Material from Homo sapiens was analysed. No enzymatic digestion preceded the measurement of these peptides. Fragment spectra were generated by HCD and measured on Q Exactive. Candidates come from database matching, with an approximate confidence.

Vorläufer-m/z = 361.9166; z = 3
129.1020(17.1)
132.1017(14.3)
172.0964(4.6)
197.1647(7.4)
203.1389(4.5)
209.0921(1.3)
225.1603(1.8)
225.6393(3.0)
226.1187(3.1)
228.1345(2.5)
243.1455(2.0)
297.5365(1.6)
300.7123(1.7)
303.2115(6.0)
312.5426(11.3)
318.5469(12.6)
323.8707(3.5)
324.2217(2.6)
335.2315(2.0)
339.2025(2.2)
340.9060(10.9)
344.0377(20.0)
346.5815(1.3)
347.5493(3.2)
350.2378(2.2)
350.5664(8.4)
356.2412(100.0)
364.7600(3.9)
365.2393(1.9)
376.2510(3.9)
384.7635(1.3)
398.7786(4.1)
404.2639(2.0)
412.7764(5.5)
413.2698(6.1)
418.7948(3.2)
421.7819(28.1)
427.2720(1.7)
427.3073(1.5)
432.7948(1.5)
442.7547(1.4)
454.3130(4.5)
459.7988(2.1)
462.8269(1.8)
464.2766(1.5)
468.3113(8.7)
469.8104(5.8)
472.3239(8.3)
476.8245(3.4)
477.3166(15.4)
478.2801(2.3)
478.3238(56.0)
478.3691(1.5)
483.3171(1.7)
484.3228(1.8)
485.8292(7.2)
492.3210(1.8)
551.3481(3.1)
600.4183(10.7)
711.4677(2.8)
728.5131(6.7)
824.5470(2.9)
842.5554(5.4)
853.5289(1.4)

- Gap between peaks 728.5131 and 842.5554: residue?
  Taking the difference yields 114.0423, in agreement with asparagine (N), residue mass 114.0429.

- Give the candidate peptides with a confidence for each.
  1) KINKKRIAL (confidence 99%)

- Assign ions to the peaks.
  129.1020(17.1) ?
132.1017(14.3) y1
172.0964(4.6) ?
197.1647(7.4) ?
203.1389(4.5) y2
209.0921(1.3) ?
225.1603(1.8) b2-NH3
225.6393(3.0) ?
226.1187(3.1) ?
228.1345(2.5) IN internal
243.1455(2.0) NK internal
297.5365(1.6) ?
300.7123(1.7) y5²⁺
303.2115(6.0) ?
312.5426(11.3) ?
318.5469(12.6) ?
323.8707(3.5) ?
324.2217(2.6) ?
335.2315(2.0) ?
339.2025(2.2) b3-NH3
340.9060(10.9) ?
344.0377(20.0) ?
346.5815(1.3) ?
347.5493(3.2) ?
350.2378(2.2) ?
350.5664(8.4) ?
356.2412(100.0) p-NH3³⁺
364.7600(3.9) y6²⁺
365.2393(1.9) ?
376.2510(3.9) b6-NH3²⁺
384.7635(1.3) b6²⁺
398.7786(4.1) ?
404.2639(2.0) ?
412.7764(5.5) ?
413.2698(6.1) y7-NH3²⁺
418.7948(3.2) ?
421.7819(28.1) y7²⁺
427.2720(1.7) ?
427.3073(1.5) ?
432.7948(1.5) b7-NH3²⁺
442.7547(1.4) ?
454.3130(4.5) y4-H2O
459.7988(2.1) ?
462.8269(1.8) ?
464.2766(1.5) ?
468.3113(8.7) b8-NH3²⁺
469.8104(5.8) y8-NH3²⁺
472.3239(8.3) y4
476.8245(3.4) b8²⁺
477.3166(15.4) ?
478.2801(2.3) ?
478.3238(56.0) y8²⁺
478.3691(1.5) ?
483.3171(1.7) ?
484.3228(1.8) b4
485.8292(7.2) ?
492.3210(1.8) ?
551.3481(3.1) ?
600.4183(10.7) y5
711.4677(2.8) ?
728.5131(6.7) y6
824.5470(2.9) ?
842.5554(5.4) y7
853.5289(1.4) ?

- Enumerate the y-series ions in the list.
  y1, y2, y4, y5, y6, y7 and y8.

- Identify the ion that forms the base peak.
  It is p-NH3³⁺ at m/z 356.2412: the whole peptide after loss of ammonia.

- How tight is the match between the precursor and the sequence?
  Calculated m/z: 361.9169; error: -0.8 ppm.

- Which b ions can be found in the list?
  b4, b6 and b8.